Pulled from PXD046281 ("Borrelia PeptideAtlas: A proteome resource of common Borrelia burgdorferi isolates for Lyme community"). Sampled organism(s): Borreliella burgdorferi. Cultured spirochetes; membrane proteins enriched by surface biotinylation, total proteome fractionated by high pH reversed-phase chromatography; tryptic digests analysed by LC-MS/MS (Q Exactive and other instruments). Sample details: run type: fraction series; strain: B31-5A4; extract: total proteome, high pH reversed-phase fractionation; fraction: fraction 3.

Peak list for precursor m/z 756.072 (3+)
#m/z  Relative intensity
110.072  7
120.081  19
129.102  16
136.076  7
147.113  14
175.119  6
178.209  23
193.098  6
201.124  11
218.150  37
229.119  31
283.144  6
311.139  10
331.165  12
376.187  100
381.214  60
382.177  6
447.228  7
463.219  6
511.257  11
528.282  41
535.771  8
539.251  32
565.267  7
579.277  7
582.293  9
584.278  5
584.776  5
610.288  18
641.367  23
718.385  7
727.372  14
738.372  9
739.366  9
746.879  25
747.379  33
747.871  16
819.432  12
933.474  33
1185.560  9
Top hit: none found